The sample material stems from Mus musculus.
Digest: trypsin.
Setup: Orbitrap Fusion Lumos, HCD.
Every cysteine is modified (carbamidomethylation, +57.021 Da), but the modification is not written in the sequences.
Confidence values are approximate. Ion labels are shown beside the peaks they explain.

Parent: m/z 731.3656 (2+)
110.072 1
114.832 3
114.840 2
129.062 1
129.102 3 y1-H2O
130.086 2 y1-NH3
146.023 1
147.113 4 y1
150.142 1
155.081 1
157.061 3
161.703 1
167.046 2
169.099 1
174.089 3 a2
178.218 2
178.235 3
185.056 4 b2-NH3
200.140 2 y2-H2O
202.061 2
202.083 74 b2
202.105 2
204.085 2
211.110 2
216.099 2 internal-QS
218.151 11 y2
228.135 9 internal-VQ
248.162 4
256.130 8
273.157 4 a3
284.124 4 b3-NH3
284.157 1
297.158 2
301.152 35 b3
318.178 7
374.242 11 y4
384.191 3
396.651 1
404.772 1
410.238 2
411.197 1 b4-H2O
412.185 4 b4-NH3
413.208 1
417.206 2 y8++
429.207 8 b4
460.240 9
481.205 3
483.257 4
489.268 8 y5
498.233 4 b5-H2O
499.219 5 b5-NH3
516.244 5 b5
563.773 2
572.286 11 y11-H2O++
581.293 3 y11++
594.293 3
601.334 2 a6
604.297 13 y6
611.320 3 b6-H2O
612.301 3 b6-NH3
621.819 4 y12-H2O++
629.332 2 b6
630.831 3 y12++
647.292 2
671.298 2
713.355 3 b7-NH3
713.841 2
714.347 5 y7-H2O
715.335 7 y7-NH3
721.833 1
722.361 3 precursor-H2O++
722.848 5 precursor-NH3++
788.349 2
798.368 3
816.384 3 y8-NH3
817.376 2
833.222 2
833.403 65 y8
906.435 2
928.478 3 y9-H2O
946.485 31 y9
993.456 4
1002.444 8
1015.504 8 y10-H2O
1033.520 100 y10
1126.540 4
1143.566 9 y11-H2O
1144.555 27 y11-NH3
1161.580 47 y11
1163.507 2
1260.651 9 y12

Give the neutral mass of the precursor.
Neutral mass: 1460.717 Da; formula: (m/z − 1.00728) × 2.

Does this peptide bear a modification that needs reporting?
None to report.

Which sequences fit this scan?
1. SNVQSLTQDDGVAK | 99%

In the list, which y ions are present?
y1, y2, y4, y5, y6, y8, y9, y10, y11 and y12.

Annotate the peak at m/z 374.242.
m/z 374.242, ion y4, the last 4 residues (GVAK), charge 1+.

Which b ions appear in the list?
b2, b3, b4, b5 and b6.

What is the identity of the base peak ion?
m/z: 1033.520 | Ion: y10 | Description: the last 10 residues (SLTQDDGVAK), charge 1+